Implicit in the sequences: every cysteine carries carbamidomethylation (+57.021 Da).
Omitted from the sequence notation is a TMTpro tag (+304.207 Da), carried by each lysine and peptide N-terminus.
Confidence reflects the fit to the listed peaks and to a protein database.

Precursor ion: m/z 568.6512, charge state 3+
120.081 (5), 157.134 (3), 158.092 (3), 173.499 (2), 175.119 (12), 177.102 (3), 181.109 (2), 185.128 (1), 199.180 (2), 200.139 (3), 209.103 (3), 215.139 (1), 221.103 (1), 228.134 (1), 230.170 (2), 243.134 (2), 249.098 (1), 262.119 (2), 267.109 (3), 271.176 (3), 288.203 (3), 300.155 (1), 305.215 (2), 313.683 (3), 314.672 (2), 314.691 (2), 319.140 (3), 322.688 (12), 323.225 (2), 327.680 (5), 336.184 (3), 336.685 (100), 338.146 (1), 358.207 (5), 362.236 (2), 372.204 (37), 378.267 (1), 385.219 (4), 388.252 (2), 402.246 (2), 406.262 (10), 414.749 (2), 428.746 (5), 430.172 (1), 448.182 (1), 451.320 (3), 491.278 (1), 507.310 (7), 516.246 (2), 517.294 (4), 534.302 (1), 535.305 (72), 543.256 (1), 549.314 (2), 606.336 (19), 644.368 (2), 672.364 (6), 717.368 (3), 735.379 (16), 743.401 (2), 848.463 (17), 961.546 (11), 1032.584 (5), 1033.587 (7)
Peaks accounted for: 175.119 (y1 +R), 288.203 (y2 +I), 402.246 (y3 +N), 549.314 (y4 +F), 606.336 (y5 +G), 735.379 (y6 +E), 848.463 (y7 +L), 961.546 (y8 +L), 1032.584 (y9 +A), 406.262 (b1 +T), 535.305 (b2 +E), 672.364 (b3 +H), 336.685 (b3 2+), 743.401 (b4 +A), 372.204 (b4 2+), 428.746 (b5 2+ +L), 158.092 (y1-NH3), 271.176 (y2-NH3), 385.219 (y3-NH3), 717.368 (y6-H2O), 517.294 (b2-H2O), 327.680 (b3-H2O 2+), 378.267 (a1), 507.310 (a2), 644.368 (a3), 157.134 (int. AL-CO), 181.109 (int. HA-CO), 185.128 (int. AL), 200.139 (int. NI-CO), 209.103 (int. HA), 215.139 (int. LE-CO), 228.134 (int. NI), 243.134 (int. LE), 249.098 (int. EH-H2O), 262.119 (int. FN), 267.109 (int. EH), 300.155 (int. LEG), 319.140 (int. GFN), 338.146 (int. EHA), 448.182 (int. EGFN), 120.081 (imm(F)), 305.215 (tag ion), 1033.587 (y9 M+1)
Call: TEHALLEGFNIR
Conf.: 99%
Chemical formula: C70[13C]7H123N19[15N]2O22 | Calculated mass: 1702.9327 Da | Matched intensity: 88% | Bonds covered: 11 of 11 | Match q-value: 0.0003

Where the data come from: The sample comes from Rattus norvegicus. Conditions of this sample: material: whole brain. The protease here was trypsin. Data were collected with HCD fragmentation on Orbitrap Fusion.